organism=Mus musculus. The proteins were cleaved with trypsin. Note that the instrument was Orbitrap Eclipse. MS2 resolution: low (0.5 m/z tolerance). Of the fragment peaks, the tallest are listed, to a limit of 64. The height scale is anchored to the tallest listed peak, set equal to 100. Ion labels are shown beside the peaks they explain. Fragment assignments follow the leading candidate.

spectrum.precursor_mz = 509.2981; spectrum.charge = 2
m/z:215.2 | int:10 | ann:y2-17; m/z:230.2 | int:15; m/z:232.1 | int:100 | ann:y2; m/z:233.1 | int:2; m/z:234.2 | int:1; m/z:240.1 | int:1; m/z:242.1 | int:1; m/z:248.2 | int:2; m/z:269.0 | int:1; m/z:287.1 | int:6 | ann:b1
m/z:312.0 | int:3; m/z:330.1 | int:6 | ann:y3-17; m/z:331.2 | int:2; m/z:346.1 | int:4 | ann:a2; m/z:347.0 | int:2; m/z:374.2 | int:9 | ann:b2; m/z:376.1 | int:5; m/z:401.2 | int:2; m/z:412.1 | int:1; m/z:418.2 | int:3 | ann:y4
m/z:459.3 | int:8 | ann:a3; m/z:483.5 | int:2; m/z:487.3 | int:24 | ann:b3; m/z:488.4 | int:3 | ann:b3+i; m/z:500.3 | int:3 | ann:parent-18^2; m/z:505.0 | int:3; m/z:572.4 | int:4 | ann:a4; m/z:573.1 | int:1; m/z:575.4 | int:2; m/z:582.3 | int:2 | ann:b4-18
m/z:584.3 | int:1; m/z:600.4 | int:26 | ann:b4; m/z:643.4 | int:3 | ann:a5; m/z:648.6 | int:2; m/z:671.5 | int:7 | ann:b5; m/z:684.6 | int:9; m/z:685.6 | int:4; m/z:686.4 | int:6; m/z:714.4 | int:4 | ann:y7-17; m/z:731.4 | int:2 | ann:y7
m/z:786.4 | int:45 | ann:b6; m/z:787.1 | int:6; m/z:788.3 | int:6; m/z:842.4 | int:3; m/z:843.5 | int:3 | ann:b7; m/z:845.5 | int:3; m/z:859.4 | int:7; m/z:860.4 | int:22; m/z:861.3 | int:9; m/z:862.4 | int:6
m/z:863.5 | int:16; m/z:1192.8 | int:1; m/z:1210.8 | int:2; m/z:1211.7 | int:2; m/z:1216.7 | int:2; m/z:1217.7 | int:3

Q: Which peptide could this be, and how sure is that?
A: [TMT6plex]-GSLLADGR (99%)